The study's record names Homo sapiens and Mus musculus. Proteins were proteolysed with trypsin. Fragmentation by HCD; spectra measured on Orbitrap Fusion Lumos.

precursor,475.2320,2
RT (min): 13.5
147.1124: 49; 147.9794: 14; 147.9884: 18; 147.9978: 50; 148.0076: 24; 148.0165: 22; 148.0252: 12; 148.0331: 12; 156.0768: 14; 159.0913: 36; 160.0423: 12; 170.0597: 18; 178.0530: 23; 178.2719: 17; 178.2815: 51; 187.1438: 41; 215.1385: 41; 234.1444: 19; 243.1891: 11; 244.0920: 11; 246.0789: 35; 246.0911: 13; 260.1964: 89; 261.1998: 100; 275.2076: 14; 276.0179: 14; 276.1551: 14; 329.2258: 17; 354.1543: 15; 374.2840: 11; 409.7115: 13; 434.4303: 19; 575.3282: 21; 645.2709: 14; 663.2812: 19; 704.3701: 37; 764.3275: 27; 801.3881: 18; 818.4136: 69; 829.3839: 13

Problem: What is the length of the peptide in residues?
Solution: 7 residues in total.

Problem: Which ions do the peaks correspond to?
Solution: 147.11 is y1+ | 275.21 is y2+ | 575.33 is y4+ | 704.37 is y5+ | 818.41 is y6+ | 409.71 is y6++ | 246.09 is b2+ | 801.39 is y6-NH3+ | 159.09 is immonium W

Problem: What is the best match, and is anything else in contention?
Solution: {"MNENWKK": "99%"}

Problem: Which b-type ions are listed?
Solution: b2.

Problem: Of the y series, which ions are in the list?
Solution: y1, y2, y4, y5 and y6.